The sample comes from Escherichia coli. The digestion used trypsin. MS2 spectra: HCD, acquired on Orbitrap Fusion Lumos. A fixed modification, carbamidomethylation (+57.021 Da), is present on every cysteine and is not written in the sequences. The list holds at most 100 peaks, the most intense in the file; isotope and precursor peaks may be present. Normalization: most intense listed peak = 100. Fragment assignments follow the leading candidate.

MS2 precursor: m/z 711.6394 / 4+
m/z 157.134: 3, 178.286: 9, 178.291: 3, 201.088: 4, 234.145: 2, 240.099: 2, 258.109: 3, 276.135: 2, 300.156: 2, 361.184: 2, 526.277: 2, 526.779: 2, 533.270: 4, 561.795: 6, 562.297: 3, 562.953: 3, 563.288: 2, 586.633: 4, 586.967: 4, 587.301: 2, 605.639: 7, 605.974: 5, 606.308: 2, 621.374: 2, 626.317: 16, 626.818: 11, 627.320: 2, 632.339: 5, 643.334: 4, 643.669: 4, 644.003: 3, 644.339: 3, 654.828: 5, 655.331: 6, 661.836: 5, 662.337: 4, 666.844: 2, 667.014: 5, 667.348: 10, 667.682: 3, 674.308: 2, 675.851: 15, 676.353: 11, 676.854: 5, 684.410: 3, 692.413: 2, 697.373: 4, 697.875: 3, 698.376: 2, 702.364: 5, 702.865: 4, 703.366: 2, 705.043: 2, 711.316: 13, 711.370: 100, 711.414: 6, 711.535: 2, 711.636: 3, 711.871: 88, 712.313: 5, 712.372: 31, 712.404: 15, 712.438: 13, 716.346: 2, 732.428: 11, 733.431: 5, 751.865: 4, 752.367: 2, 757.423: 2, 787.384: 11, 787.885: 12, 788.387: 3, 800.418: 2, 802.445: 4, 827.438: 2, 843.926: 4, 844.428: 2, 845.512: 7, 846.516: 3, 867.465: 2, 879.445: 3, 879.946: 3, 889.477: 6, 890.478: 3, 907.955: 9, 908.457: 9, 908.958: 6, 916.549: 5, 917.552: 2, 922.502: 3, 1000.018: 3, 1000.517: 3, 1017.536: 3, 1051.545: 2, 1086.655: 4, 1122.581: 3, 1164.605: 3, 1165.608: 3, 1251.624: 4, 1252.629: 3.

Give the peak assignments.
234.145 -> y2 +SK; 732.428 -> y7; 845.512 -> y8 +L; 916.549 -> y9 +A; 1086.655 -> y11 +GL; 716.346 -> b12++; 751.865 -> b13++ +A; 787.384 -> b14++ +A; 843.926 -> b15++ +L; 562.953 -> b15+++; 879.445 -> b16++ +A; 586.633 -> b16+++; 907.955 -> b17++ +G; 605.639 -> b17+++; 643.334 -> b18+++ +L; 1000.018 -> b19++ +A; 667.014 -> b19+++; 711.636 -> parent++++; 563.288 -> b15+++ M+1; 586.967 -> b16+++ M+1; 587.301 -> b16+++ M+2; 605.974 -> b17+++ M+1; 606.308 -> b17+++ M+2; 643.669 -> b18+++ M+1; 644.003 -> b18+++ M+2; 644.339 -> b18+++ M+3; 667.348 -> b19+++ M+1; 667.682 -> b19+++ M+2; 733.431 -> y7 M+1; 752.367 -> b13++ M+1; 787.885 -> b14++ M+1; 788.387 -> b14++ M+2; 844.428 -> b15++ M+1; 846.516 -> y8 M+1; 879.946 -> b16++ M+1; 908.457 -> b17++ M+1; 908.958 -> b17++ M+2; 917.552 -> y9 M+1; 1000.517 -> b19++ M+1

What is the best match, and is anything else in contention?
RNPFHPFATFDTAALAGLALGQTVLSK - firm

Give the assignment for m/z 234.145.
The signal at m/z 234.145 corresponds to y2, namely the last 2 residues (SK), charge 1+.

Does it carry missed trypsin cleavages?
The sequence shows 1: after R1.

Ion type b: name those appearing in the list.
b12, b13, b14, b15, b16, b17, b18 and b19.

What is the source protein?
Ribonuclease T (rnt, P66682), residues 140 to 166.